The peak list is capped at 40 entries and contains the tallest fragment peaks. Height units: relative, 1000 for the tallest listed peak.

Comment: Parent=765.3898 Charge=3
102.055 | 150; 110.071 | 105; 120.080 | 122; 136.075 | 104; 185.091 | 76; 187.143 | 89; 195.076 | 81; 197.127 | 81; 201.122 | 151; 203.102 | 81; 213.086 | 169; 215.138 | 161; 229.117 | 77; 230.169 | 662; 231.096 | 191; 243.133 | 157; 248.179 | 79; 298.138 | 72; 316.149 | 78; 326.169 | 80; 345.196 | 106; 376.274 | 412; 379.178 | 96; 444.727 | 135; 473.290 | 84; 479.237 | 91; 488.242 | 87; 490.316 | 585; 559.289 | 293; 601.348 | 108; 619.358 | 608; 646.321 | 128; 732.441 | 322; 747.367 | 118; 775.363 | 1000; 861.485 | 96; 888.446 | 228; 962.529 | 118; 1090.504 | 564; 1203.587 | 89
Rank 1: (tmt)-DVDSEISDLETEIENK(tmt)
Estimated confidence: confident, 99%
Chemical formula: C91[13C]8H162N20[15N]2O39 | Error: -4.5 ppm | Matched intensity: 85% | Cleavages seen: 13 of 15 | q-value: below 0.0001 | From protein: Structural maintenance of chromosomes protein 6 (Smc6, Q924W5) | Organism: Mus musculus | Residues whose order the peaks leave open: V2-D3, S7-D8
Ion assignments: 376.27 is y1 | 490.32 is y2 | 619.36 is y3 | 732.44 is y4 | 861.49 is y5 | 962.53 is y6 | 345.20 is b1 | 559.29 is b3 | 646.32 is b4 | 775.36 is b5 | 888.45 is b6 | 1090.50 is b8 | 1203.59 is b9 | 473.29 is y2-NH3 | 601.35 is y3-H2O | 747.37 is a5 | 201.12 is internal-IS | 203.10 is internal-ET-CO | 213.09 is internal-ET-H2O | 215.14 is internal-EI-CO | 229.12 is internal-DL | 231.10 is internal-ET | 243.13 is internal-EI | 298.14 is internal-ISD-H2O | 316.15 is internal-ISD | 102.06 is Imm-E | 230.17 is intact tag

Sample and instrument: Sample organism: Mus musculus. Conditions of this sample: material: CD4+ T cell blasts; extract: streptavidin affinity purification; mixed: p110δ-AviTag vs control pull-down, unstimulated vs TCR-stimulated. Enzyme used for proteolysis: trypsin. Instrument and fragmentation method: Q Exactive Plus, HCD.